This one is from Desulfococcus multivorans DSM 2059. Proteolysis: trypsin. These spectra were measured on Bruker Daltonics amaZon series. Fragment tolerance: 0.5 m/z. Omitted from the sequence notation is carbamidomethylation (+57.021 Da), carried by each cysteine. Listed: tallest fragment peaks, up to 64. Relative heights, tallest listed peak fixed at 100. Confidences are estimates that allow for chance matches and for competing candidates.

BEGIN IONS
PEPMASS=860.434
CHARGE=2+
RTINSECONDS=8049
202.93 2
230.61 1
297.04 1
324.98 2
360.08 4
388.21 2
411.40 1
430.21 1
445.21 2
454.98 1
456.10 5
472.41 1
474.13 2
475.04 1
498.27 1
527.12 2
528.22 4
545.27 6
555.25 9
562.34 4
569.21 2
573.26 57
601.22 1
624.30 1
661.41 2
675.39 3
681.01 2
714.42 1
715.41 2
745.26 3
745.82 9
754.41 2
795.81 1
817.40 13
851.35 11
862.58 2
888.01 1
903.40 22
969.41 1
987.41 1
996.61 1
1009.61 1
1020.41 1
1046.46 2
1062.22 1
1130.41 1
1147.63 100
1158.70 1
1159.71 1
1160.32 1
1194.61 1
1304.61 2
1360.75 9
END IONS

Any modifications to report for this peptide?
No, none.

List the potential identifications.
1) MVEGGVPFPMLSDAGGR 0.99

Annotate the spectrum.
456.10 [b5-H2O]; 474.13 [b5]; 555.25 [b6-H2O]; 562.34 [y6]; 573.26 [b6]; 675.39 [y7]; 745.82 [y15^2]; 817.40 [b8]; 851.35 [precursor-H2O^2]; 903.40 [y9]; 1147.63 [y11]; 1360.75 [y14 or b13]